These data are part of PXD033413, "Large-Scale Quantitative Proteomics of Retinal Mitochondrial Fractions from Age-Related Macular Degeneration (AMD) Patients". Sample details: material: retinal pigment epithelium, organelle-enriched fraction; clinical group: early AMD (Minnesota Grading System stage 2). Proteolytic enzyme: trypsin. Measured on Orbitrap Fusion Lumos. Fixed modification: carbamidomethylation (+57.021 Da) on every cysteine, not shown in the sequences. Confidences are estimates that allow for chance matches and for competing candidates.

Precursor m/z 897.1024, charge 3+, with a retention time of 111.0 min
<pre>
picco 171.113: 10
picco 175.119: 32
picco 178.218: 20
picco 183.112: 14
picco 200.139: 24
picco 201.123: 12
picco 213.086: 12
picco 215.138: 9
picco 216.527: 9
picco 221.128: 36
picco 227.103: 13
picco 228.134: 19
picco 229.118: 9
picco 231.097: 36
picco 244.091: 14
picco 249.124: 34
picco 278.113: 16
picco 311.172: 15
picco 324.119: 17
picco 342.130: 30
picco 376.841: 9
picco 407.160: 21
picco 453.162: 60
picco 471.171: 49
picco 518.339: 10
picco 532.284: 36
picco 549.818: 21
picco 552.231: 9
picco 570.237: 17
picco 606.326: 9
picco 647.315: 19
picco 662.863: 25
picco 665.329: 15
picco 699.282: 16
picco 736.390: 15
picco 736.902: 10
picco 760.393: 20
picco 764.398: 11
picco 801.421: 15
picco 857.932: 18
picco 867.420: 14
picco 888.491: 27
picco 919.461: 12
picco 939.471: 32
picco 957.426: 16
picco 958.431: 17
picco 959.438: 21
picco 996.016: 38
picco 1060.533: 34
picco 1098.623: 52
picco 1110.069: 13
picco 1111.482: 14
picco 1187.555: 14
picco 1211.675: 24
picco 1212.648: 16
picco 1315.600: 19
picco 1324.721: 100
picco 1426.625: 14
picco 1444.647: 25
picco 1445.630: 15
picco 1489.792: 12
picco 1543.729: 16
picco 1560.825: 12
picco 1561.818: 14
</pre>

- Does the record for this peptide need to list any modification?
  Yes, it carries cyclisation to pyroglutamate on the N-terminus.

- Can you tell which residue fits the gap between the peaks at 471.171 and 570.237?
  The gap equals 99.066 and corresponds to valine (V), which has a residue mass of 99.068.

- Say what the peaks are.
  y1+ +R 175.119; y4+ +KND 532.284; y5+ +D 647.315; y6+ +L 760.393; y7+ +K 888.491; y9+ +PI 1098.623; y9++ 549.818; y11+ +PE 1324.721; y11++ 662.863; y14++ +NEF 857.932; y15++ +Y 939.471; y16++ +L 996.016; y17++ +E 1060.533; y18++ +V 1110.069; b3+ +(pyro)-QET 342.130; b4+ +E 471.171; b5+ +V 570.237; b6+ +E 699.282; b3-H2O+ 324.119; b4-H2O+ 453.162; b5-H2O+ 552.231; b8-H2O+ 957.426; a2+ 213.086; internal-EV-CO 201.123; internal-PE 227.103; internal-EV 229.118; internal-ET 231.097; internal-NE 244.091; internal-YN 278.113; b8-H2O+ M+1 958.431

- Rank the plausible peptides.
  (pyro)-QETEVELYNEFPEPIKLDKNDR [99%]

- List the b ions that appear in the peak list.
  b3, b4, b5 and b6.